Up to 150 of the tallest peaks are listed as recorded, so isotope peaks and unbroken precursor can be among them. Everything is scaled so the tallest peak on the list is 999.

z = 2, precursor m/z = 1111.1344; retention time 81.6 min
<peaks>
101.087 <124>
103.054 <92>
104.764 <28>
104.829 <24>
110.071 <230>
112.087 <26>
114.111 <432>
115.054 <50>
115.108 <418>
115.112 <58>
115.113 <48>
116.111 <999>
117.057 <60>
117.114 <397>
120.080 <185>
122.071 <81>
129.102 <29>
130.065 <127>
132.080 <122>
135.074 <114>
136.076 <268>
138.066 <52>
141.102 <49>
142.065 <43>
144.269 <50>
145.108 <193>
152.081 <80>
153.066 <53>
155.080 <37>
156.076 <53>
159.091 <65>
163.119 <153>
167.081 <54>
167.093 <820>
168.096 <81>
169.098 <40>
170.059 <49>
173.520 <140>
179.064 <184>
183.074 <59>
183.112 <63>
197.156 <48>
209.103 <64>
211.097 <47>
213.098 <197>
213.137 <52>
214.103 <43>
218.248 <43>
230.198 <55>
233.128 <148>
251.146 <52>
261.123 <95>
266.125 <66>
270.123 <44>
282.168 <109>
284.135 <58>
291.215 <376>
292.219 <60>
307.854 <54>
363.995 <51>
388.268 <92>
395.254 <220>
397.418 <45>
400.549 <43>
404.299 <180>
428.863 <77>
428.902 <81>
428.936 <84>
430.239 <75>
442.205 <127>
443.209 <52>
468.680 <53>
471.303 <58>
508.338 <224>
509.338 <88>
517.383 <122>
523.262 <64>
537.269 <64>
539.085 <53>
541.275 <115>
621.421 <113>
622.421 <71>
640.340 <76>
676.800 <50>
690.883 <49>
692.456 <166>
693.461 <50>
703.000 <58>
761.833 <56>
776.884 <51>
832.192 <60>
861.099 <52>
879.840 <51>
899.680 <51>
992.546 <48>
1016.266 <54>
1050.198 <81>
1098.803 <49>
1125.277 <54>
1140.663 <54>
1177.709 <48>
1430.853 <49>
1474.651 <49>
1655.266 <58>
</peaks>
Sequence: (+144.10)-HILLAVANDEELNQLLK(+144.10) (very high)
PTMs: an iTRAQ 4-plex tag on the N-terminus and an iTRAQ 4-plex tag on K17 | Calculated mass: 2220.2722 Da | Mass error: -8.1 ppm | Matched intensity: 40% | Precursor neutral mass: 2220.254 Da | Stretches of unproven order: V6-Q14
Annotated peaks:
- 116.111: tag reporter
- 114.111: tag reporter
- 115.108: tag reporter
- 117.114: tag reporter
- 291.215: y1
- 110.071: imm(H)
- 508.338: b3
- 395.254: b2
- 145.108: whole tag
- 404.299: y2
- 692.456: b5
- 517.383: y3
- 621.421: b4
- 282.168: b1
- 509.338: b3 isotope
- 622.421: b4 isotope
- 292.219: y1 isotope
- 115.112: tag reporter
- 693.461: b5 isotope
- 115.113: tag reporter

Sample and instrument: Source species: Homo sapiens. Sample details: material: brain vessel tissue; groups in itraq mix: control and three intracranial aneurysm subgroups (pooled). Protease for the digest: trypsin. Acquired on LTQ Orbitrap with HCD.